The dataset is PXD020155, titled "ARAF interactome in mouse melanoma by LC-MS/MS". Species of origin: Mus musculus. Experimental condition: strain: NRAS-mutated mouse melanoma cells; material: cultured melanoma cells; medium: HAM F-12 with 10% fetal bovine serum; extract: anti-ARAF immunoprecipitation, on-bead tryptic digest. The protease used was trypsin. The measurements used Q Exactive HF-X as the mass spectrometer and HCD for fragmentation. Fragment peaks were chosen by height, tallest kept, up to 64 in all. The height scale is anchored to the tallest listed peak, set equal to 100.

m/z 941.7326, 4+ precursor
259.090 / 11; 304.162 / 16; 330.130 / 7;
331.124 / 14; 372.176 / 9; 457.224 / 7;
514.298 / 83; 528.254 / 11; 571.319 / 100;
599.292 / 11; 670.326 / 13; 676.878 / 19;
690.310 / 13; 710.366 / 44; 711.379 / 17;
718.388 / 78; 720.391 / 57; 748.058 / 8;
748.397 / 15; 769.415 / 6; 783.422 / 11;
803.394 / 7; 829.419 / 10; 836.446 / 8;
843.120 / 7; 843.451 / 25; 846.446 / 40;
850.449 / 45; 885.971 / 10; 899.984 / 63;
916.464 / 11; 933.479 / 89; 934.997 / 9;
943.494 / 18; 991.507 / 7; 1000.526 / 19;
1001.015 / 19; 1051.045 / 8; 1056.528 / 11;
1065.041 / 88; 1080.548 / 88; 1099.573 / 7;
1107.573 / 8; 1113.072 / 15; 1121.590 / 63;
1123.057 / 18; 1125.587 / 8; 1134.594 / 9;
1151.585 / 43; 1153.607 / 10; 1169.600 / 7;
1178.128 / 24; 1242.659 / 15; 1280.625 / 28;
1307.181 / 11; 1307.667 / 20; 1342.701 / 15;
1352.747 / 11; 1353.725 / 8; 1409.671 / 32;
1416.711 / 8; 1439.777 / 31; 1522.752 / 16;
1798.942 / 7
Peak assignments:
m/z 259.090: internal EE
m/z 304.162: y2
m/z 330.130: internal EEA
m/z 331.124: internal SNE
m/z 372.176: internal LEE
m/z 457.224: b4
m/z 514.298: y4
m/z 528.254: b5
m/z 571.319: y5
m/z 599.292: b6
m/z 670.326: b7
m/z 676.878: b13++
m/z 690.310: internal PYVSNE
m/z 710.366: b20+++
m/z 711.379: b14-H2O++
m/z 718.388: y6
m/z 720.391: b14++
m/z 748.058: b21+++
m/z 748.397: b21+++ 13C
m/z 783.422: b8
m/z 829.419: y7-NH3
m/z 846.446: y7
m/z 850.449: b16++
m/z 899.984: b17++
m/z 933.479: y8
m/z 943.494: b18++
m/z 991.507: b19-H2O++
m/z 1000.526: b19++
m/z 1056.528: b20-NH3++
m/z 1065.041: b20++
m/z 1080.548: y9
m/z 1113.072: b21-NH3++
m/z 1121.590: b21++
m/z 1151.585: y10
m/z 1178.128: b22++
m/z 1242.659: b23++
m/z 1280.625: y11
m/z 1307.181: b24++
m/z 1352.747: b13
m/z 1409.671: y12
m/z 1439.777: b14
m/z 1522.752: y13
Top candidate: FATHAAALSVRNLSPYVSNELLEEAFSQFGPIER (99%)
PTMs: none; Elemental formula: C170H259N45O52; Explained intensity: 85%; Protein match: Splicing factor, proline- and glutamine-rich (Sfpq, Q8VIJ6); Position in protein: 358-391; Taxon: Mus musculus; Measured neutral mass: 3762.901 Da